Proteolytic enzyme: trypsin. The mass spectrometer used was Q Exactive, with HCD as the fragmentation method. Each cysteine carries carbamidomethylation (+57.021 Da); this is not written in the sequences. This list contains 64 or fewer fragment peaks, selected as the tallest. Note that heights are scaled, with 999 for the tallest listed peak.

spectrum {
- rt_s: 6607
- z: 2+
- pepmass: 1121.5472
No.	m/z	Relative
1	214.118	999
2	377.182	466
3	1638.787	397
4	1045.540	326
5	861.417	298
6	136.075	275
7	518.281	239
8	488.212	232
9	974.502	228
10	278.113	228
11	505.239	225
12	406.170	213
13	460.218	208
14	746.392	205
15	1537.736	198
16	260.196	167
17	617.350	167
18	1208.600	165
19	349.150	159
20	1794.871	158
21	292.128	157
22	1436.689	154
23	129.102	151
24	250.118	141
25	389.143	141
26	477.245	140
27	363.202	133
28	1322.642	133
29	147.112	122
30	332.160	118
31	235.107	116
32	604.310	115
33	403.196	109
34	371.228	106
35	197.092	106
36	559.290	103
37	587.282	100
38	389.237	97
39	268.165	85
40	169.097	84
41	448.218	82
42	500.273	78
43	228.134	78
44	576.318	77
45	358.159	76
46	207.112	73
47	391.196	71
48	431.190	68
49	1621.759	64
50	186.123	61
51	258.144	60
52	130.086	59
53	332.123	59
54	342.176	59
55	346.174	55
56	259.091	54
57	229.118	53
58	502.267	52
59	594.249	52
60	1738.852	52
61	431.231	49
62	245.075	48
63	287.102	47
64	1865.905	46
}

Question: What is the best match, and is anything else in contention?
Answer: VNYAGVTTNNYALDEVEELK
Confidence: very high, 99%

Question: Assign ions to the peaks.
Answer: y1-H2O (129.102) | y1-NH3 (130.086) | immonium Y (136.075) | y1 (147.112) | a2 (186.123) | b2-NH3 (197.092) | internal YA-CO (207.112) | b2 (214.118) | internal AGV (228.134) | internal LD (229.118) | internal YA (235.107) | internal DE (245.075) | internal NY-CO (250.118) | internal GVT (258.144) | internal EE (259.091) | y2 (260.196) | internal NY (278.113) | internal YAG (292.128) | internal NYA (349.150) | internal LDE (358.159) | y3-H2O (371.228) | b3 (377.182) | y3 (389.237) | internal YAGV (391.196) | internal NYAG (406.170) | b4-NH3 (431.190) | b4 (448.218) | a5 (477.245) | b5-NH3 (488.212) | y4-H2O (500.273) | b5 (505.239) | y4 (518.281) | b6-NH3 (587.282) | b6 (604.310) | y5 (617.350) | y6 (746.392) | y7 (861.417) | y8 (974.502) | y9 (1045.540) | y10 (1208.600) | y11 (1322.642) | y12 (1436.689) | y13 (1537.736) | y14-NH3 (1621.759) | y14 (1638.787) | y16 (1794.871) | y17 (1865.905)

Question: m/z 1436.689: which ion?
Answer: The annotation at m/z 1436.689 is y12, which stands for the last 12 residues (NNYALDEVEELK), charge 1+.

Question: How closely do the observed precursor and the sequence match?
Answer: theoretical_mz=1121.5473; error=-0.1 ppm.

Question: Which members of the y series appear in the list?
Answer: y1, y2, y3, y4, y5, y6, y7, y8, y9, y10, y11, y12, y13, y14, y16 and y17.